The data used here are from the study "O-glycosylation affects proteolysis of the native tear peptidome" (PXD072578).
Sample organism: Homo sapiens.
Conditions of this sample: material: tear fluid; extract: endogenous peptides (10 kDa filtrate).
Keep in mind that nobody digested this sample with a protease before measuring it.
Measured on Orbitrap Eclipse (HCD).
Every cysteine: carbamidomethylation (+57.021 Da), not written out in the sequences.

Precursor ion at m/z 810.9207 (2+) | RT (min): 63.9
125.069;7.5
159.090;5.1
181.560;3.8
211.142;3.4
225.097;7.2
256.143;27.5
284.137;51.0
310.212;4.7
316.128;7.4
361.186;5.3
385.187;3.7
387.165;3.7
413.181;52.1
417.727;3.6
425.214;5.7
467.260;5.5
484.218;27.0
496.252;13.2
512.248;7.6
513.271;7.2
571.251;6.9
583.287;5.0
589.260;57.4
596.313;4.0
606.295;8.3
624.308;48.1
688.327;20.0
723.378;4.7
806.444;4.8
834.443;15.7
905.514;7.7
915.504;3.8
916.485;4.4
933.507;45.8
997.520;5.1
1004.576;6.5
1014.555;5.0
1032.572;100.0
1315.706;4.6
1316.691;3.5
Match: HSSLAQPLVVPWEAS
Probability correct: 0.99
Mods: none; Calculated monoisotopic mass: 1619.8308 Da; Error: -2.4 ppm; Precursor neutral mass: 1619.827 Da; Residues the ladder does not order: H1-S2, S3-L4, P11-W12, E13-S15
Marked peaks: y_5 = 589.260; y_6 = 688.327; y_9 = 997.520; b_2 = 225.097; b_4 = 425.214; b_5 = 496.252; b_6 = 624.308; b_7++ = 361.186; b_8 = 834.443; b_8++ = 417.727; b_9 = 933.507; b_9++ = 467.260; b_10 = 1032.572; b_12 = 1315.706; y_5-H2O = 571.251; b_6-H2O = 606.295; b_9-H2O = 915.504; b_9-NH3 = 916.485; b_10-H2O = 1014.555; a_3 = 284.137; a_6 = 596.313; a_8 = 806.444; a_9 = 905.514; PL internal = 211.142; PLV internal = 310.212; WE internal = 316.128; WEA internal = 387.165; PWE internal = 413.181; PWEA internal = 484.218; VPWE internal = 512.248; immonium W = 159.090